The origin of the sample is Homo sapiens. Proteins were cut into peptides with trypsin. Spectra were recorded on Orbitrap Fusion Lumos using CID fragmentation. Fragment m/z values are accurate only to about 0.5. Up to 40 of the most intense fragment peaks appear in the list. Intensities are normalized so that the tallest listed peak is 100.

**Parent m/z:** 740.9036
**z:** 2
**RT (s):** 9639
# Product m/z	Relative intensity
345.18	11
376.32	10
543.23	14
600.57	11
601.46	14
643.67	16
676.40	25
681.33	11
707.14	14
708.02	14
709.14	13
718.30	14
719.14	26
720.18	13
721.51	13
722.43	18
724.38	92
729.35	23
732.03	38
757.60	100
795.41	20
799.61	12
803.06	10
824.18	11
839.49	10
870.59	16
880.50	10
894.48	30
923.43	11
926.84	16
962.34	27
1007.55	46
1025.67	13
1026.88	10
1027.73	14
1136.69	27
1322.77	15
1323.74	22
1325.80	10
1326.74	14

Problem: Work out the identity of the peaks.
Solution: 757.60 y6, 1136.69 y9 +TYD, 345.18 b1 +(tmt)-D, 724.38 b4 +TYD, 795.41 b5 +A, 894.48 b6 +V, 1007.55 b7 +L, 732.03 prec-H2O 2+

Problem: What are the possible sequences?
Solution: (tmt)-DTYDAVLWLR
Reliability: near certain, 99%